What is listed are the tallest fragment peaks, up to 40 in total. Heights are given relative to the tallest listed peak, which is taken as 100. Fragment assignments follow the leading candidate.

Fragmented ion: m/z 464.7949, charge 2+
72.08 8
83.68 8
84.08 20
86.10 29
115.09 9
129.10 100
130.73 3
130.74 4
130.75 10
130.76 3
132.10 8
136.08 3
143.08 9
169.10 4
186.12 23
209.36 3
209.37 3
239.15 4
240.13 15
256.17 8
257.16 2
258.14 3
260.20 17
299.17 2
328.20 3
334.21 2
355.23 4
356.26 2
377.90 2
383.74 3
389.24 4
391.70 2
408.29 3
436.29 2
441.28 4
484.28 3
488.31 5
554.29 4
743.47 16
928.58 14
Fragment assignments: 132.10 is y1 +L | 260.20 is y2 +K | 389.24 is y3 +E | 488.31 is y4 +V | 743.47 is y7 +AAI | 436.29 is y8^2+ +K | 186.12 is b2 +GK | 257.16 is b3 +A | 328.20 is b4 +A | 441.28 is b5 +I | 169.10 is b2-NH3 | 239.15 is b3-H2O | 240.13 is b3-NH3 | 928.58 is p | 256.17 is internal-AAI | 355.23 is internal-AAIV | 72.08 is imm V | 84.08 is imm K-NH3 | 86.10 is imm L/I
Sequence: GKAAIVEKL
Certainty: very strong, 99%
Modified residues: none
Precursor mass error: -0.1 ppm
Matched intensity: 51%
Backbone bonds with an ion: 8 of 8
Species: Homo sapiens

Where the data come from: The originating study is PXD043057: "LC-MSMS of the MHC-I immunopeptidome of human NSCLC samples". Sample source (organism): Homo sapiens. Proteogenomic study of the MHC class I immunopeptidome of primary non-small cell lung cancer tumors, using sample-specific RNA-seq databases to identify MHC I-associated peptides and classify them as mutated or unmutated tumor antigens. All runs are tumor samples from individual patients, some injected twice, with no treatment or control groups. Conditions of this sample: material: lung tumor tissue; clinical group: non-small cell lung carcinoma; extract: MHC class I immunoprecipitation (W6/32), eluted peptides. The spectra come from peptides that were not subjected to protease digestion. The spectra were recorded on orbitrap.